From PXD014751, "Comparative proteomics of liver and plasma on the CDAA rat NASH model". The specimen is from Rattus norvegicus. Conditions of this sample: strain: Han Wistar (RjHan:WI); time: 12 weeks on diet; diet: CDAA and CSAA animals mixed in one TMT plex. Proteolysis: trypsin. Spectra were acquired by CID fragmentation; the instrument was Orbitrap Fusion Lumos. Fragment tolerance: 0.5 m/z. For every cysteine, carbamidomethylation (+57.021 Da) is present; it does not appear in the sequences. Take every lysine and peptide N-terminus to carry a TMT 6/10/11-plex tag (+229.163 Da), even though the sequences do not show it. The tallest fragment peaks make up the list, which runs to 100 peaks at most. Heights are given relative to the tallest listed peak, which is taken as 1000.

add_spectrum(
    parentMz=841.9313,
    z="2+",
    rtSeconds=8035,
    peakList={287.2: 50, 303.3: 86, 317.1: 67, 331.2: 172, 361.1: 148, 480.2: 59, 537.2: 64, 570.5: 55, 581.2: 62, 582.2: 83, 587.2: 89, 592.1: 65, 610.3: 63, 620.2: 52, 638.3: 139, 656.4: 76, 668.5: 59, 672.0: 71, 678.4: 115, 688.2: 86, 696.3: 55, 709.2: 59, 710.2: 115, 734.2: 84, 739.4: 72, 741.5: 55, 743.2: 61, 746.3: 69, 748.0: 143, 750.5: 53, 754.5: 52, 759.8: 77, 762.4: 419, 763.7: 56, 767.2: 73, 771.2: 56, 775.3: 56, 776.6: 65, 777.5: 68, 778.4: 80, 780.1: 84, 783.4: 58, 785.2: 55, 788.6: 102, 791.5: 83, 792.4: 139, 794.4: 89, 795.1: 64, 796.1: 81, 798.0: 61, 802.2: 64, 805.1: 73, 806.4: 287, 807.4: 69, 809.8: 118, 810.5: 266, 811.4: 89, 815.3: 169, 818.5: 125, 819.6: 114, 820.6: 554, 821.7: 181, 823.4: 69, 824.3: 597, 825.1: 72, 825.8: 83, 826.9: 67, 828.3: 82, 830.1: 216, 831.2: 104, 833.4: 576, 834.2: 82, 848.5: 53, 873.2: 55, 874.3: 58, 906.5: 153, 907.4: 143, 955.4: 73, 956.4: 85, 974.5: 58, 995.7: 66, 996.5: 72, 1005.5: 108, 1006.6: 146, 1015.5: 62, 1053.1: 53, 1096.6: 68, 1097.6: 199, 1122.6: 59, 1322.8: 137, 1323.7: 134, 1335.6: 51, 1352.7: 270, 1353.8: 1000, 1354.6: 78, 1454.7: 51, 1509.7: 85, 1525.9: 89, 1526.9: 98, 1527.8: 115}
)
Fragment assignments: {"361.1": "y3 +GER", "587.2": "y5 +PE", "688.2": "y6 +T", "906.5": "y8 +AF", "1005.5": "y9 +V", "1352.7": "y12 +PSY", "331.2": "b1 +T", "678.4": "b4 +PSY", "777.5": "b5 +V", "848.5": "b6 +A", "995.7": "b7 +F", "1096.6": "b8 +T", "1322.8": "b10 +PE", "287.2": "y2-NH3", "303.3": "a1", "820.6": "a6", "833.4": "prec-H2O++", "1323.7": "b10 13C"}
Best hit: TPSYVAFTPEGER (confidence 99%)
Modified residues: only the fixed ones | Chemical formula: C73[13C]4H116N17[15N]O24 | Theoretical neutral mass: 1681.8514 Da | Explained intensity: 25% | Cleavages seen: 7 of 12 | Taxon: Rattus norvegicus | Precursor neutral mass: 1681.848 Da | Peptide ends: one end was not made by the enzyme | Order not fixed by the main ion series: P2-Y4, P9-E10, G11-R13